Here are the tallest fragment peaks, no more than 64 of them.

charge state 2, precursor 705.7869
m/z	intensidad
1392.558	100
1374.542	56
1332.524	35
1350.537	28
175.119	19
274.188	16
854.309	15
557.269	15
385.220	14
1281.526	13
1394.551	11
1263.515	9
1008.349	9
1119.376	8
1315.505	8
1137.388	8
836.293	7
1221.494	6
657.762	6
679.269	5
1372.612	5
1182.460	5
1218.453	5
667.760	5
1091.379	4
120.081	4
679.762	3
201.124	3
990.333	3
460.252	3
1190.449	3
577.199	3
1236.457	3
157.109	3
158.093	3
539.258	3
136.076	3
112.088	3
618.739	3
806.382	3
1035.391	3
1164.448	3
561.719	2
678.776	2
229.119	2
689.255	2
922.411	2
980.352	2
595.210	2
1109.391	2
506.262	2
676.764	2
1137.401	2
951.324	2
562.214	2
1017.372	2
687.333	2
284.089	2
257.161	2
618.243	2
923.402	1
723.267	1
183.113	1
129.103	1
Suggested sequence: EVFYEMNGEVR and a calcium ion in place of two protons (+37.947 Da), position not fixed by the fragments, probability 90%
Protein match: Pyruvate carboxylase (SMACR_05967, A0A8S8ZUM7) | Organism: Sordaria macrospora
Interpreted peaks:
y1+	175.119
y2+	274.188
y4+	460.252
y8+	1035.391
y9+	1182.460
y10+	1281.526
b2+	229.119
b7+	951.324
b8+	1008.349
b9+	1137.388
b10+	1236.457
y1-H2O+	157.109
y1-NH3+	158.093
y2-NH3+	257.161
y3-H2O+	385.220
y5-NH3+	557.269
y7-H2O+	854.309
y8-H2O+	1017.372
y9-H2O+	1164.448
y10-H2O+	1263.515
b8-H2O+	990.333
b9-H2O+	1119.376
b10-H2O+	1218.453
a2+	201.124
a8+	980.352
a9+	1109.391
int. VFYE(ca)	577.199
immonium R-NH3	112.088
immonium F	120.081
immonium Y	136.076

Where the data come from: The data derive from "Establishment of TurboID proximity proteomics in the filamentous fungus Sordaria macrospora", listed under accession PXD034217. The sample analysed here came from Sordaria macrospora. The study establishes TurboID-based proximity labeling (BioID) in the filamentous fungus Sordaria macrospora, using the STRIPAK complex interactor SCI1 as bait. Four biological replicates of a deletion strain complemented with SCI1-TurboID and four of a control strain expressing free TurboID were biotin-boosted, and biotinylated proteins were affinity-enriched and quantified label-free. Sample details: material: mycelium; medium: Sordaria Westergaard's medium with 50 nM biotin and 40 mg/L arginine; time: 4 days growth; treatment: biotin boost 10 µM, 30 min; extract: biotin affinity purification (Strep-Tactin). enzyme=trypsin. Acquired on Q Exactive HF. Charge deconvolution was applied to those fragments whose charge was readable.